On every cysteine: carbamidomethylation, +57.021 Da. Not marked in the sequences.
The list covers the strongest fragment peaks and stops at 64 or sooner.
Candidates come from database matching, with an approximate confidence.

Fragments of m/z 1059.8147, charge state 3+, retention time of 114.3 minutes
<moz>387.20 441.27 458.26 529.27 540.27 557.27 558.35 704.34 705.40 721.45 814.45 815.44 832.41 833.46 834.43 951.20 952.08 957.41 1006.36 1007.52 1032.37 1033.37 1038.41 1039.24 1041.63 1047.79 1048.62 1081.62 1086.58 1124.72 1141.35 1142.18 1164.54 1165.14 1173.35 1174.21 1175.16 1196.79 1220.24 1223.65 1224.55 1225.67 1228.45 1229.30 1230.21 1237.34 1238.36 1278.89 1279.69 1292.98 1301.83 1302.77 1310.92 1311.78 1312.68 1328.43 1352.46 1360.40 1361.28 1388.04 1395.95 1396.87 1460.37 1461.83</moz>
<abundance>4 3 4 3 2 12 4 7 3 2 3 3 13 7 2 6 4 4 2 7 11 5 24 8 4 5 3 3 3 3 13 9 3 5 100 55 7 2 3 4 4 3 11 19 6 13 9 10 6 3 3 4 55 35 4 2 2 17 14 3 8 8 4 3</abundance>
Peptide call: CPEAVFQPSFLGM(+15.99)ESSGIHETTYNSIMK with an M+1 precursor [80%]; anything else [20%]
Fragment annotation:
* 957.41 = y8
* 1086.58 = y9
* 1223.65 = y10
* 951.20 = y17^2+
* 1007.52 = y18^2+
* 1124.72 = y20^2+
* 1173.35 = y21^2+
* 1237.34 = y22^2+
* 1310.92 = y23^2+
* 1360.40 = y24^2+
* 1395.95 = y25^2+
* 1460.37 = y26^2+
* 387.20 = b3
* 458.26 = b4
* 557.27 = b5
* 704.34 = b6
* 832.41 = b7
* 814.45 = b7-H2O
* 1228.45 = y22-H2O^2+ or y22-NH3^2+
* 558.35 = b5 M+1
* 705.40 = b6 M+1
* 833.46 = b7 M+1

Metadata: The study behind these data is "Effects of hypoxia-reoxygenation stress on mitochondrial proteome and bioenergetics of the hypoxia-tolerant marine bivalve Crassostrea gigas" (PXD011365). Organism of origin: Magallana gigas. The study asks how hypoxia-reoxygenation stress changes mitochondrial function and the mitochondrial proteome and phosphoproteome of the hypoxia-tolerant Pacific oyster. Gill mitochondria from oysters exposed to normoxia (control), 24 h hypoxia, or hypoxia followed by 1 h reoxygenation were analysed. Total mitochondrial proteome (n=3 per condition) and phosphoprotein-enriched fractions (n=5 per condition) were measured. Recorded for this sample: material: gill mitochondria; extract: phosphoprotein-enriched mitochondrial proteins. The proteins had been digested by trypsin. Fragmentation type: CID. The fragment scans are low resolution (about ±0.5 m/z).